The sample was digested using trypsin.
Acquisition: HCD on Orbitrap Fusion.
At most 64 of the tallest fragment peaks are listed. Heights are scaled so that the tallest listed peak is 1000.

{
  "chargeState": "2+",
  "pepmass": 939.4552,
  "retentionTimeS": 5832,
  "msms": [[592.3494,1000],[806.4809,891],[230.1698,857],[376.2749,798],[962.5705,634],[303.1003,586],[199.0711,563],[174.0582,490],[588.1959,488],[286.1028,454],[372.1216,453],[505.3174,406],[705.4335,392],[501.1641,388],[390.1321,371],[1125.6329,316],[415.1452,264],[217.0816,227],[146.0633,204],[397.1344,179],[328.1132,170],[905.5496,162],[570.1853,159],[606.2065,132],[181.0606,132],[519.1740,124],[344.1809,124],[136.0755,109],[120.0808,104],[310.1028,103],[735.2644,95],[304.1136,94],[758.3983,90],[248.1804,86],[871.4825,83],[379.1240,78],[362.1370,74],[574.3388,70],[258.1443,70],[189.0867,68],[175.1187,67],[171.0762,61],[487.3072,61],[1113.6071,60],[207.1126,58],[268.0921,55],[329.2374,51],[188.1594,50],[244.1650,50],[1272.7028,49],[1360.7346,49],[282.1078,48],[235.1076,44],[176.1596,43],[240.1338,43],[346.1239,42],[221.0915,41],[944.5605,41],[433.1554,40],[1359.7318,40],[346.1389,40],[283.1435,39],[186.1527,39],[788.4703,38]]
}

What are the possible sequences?
(+42.01)-MESESFYGVTLSEK(+229.16)
How sure: 0.99

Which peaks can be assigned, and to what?
120.0808	immonium F
136.0755	immonium Y
146.0633	a1
174.0582	b1
189.0867	int ES-CO
199.0711	int ES-H2O
207.1126	int SF-CO
217.0816	int ES
221.0915	int YG
230.1698	cleaved tag
235.1076	int SF
240.1338	int GVT-H2O
258.1443	int GVT
286.1028	int SES-H2O
303.1003	b2
304.1136	int SES
328.1132	int ESE-H2O
346.1239	int ESE
362.1370	a3
372.1216	b3-H2O
376.2749	y1
390.1321	b3
433.1554	int ESES
487.3072	y2-H2O
501.1641	b4-H2O
505.3174	y2
519.1740	b4
574.3388	y3-H2O
588.1959	b5-H2O
592.3494	y3
606.2065	b5
705.4335	y4
735.2644	b6-H2O
788.4703	y5-H2O
806.4809	y5
905.5496	y6
944.5605	y7-H2O
962.5705	y7
1125.6329	y8
1272.7028	y9
1359.7318	y10
1360.7346	y10 isotope

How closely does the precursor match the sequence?
Against the calculated m/z of 939.4556, the error is -0.5 ppm.

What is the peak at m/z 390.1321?
The ion b3 accounts for m/z 390.1321: the first 3 residues (MES), charge 1+.